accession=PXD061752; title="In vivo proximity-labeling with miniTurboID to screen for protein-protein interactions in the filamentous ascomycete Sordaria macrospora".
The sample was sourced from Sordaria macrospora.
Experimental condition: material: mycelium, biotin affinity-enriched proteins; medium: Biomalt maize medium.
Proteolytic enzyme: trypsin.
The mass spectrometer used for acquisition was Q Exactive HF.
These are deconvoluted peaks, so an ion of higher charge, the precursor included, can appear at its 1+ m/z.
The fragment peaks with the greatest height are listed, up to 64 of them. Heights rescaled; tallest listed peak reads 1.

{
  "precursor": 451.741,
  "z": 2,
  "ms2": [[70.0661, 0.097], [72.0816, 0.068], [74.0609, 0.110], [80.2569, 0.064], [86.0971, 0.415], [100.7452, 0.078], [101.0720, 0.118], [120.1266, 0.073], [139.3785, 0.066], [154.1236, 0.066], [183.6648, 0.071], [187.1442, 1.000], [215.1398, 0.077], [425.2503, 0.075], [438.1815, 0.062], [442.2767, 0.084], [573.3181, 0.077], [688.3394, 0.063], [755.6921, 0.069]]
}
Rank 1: TIDMPGLR
Assignment confidence: strong
Competing matches: -
Modifications: none
Formula: C38H67N11O12S
Theoretical neutral mass: 901.4691 Da
Backbone bonds with an ion: 3 of 7
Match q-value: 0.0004
Source protein: Uncharacterized protein (SMACR_00311, A0A8S9A492)
Organism: Sordaria macrospora
Observed mass: 901.467 Da
Stretches of unproven order: T1-I2, P5-R8
Fragment ions:
- 70.0661: imm(P)
- 74.0609: a1
- 86.0971: imm(L/I)
- 187.1442: a2
- 215.1398: b2
- 425.2503: y4-17
- 442.2767: y4
- 573.3181: y5
- 688.3394: y6